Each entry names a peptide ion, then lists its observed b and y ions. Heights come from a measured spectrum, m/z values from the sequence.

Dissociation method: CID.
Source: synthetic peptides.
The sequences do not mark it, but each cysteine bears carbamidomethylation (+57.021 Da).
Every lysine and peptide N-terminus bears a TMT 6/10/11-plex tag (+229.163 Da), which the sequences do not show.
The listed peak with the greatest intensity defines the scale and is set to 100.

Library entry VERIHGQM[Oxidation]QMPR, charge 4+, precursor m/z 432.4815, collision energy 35
175.119 / 8 [y1]
272.172 / 75 [y2]
307.695 / 13 [b3 2+]
334.153 / 2 [y8 3+]
339.657 / 13 [y5 2+]
350.540 / 83 [b7 3+]
364.237 / 2 [b4 2+]
399.552 / 100 [b8 3+]
403.212 / 42 [y3]
423.882 / 71 [y10 3+]
442.238 / 60 [b9 3+]
458.281 / 4 [b2]
461.277 / 25 [b6 2+]
485.918 / 19 [b10 3+]
525.306 / 85 [b7 2+]
531.271 / 35 [y4]
598.824 / 33 [b8 2+]
614.382 / 2 [b3]
662.853 / 48 [b9 2+]
678.306 / 13 [y5]
728.374 / 4 [b10 2+]

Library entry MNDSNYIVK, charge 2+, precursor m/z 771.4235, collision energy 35
361.211 / 7 [b1]
376.276 / 45 [y1]
475.254 / 28 [b2]
476.787 / 7 [y6 2+]
534.300 / 1 [y7 2+]
588.428 / 17 [y3]
590.281 / 100 [b3]
591.322 / 18 [y8 2+]
677.313 / 13 [b4]
751.492 / 13 [y4]
791.356 / 8 [b5]
865.534 / 5 [y5]
952.567 / 80 [y6]
954.419 / 30 [b6]
1067.503 / 26 [b7]
1166.571 / 33 [b8]
1181.636 / 12 [y8]

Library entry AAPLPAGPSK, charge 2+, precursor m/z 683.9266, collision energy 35
301.207 / 31 [b1]
344.713 / 14 [y5 2+]
372.244 / 54 [b2]
376.276 / 8 [y1]
393.240 / 10 [y6 2+]
449.782 / 1 [y7 2+]
463.308 / 2 [y2]
469.297 / 6 [b3]
498.308 / 2 [y8 2+]
533.827 / 4 [y9 2+]
560.361 / 14 [y3]
582.381 / 50 [b4]
617.382 / 28 [y4]
688.419 / 4 [y5]
750.471 / 10 [b6]
785.472 / 100 [y6]
807.493 / 7 [b7]
898.556 / 4 [y7]
991.577 / 3 [b9]
995.609 / 88 [y8]
1066.646 / 12 [y9]

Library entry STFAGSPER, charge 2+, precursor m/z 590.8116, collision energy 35
175.119 / 20 [y1]
244.627 / 6 [y4 2+]
304.162 / 1 [y2]
317.202 / 18 [b1]
382.190 / 3 [y7 2+]
401.214 / 15 [y3]
418.250 / 18 [b2]
488.246 / 5 [y4]
545.268 / 21 [y5]
565.318 / 27 [b3]
616.305 / 20 [y6]
636.355 / 33 [b4]
693.377 / 28 [b5]
763.373 / 32 [y7]
780.409 / 100 [b6]
864.421 / 28 [y8]
877.462 / 1 [b7]
1006.504 / 71 [b8]

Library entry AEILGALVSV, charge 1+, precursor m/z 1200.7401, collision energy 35
430.250 / 8 [b2]
543.334 / 11 [b3]
656.418 / 19 [b4]
713.440 / 17 [b5]
784.477 / 48 [b6]
897.561 / 77 [b7]
996.629 / 100 [b8]
1083.661 / 55 [b9]

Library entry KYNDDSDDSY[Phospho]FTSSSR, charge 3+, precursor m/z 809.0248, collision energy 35
262.151 / 1 [y2]
294.218 / 3 [b1 2+]
349.183 / 3 [y3]
375.749 / 4 [b2 2+]
432.771 / 13 [b3 2+]
436.215 / 6 [y4]
490.284 / 65 [b4 2+]
537.263 / 7 [y5]
547.798 / 95 [b5 2+]
587.428 / 3 [b1]
591.314 / 10 [b6 2+]
648.827 / 90 [b7 2+]
666.243 / 2 [y11 2+]
684.331 / 8 [y6]
706.341 / 100 [b8 2+]
749.857 / 7 [b9 2+]
750.491 / 8 [b2]
781.270 / 2 [y13 2+]
864.534 / 2 [b3]
871.372 / 7 [b10 2+]
919.823 / 1 [y15 2+]
927.361 / 4 [y7]
944.906 / 10 [b11 2+]
979.561 / 4 [b4]
995.430 / 3 [b12 2+]
1014.393 / 40 [y8]
1094.588 / 9 [b5]
1125.978 / 9 [b15 2+]
1129.420 / 27 [y9]
1244.447 / 4 [y10]
1296.647 / 2 [b7]
1331.479 / 28 [y11]
1411.674 / 2 [b8]
1446.506 / 14 [y12]
1561.533 / 1 [y13]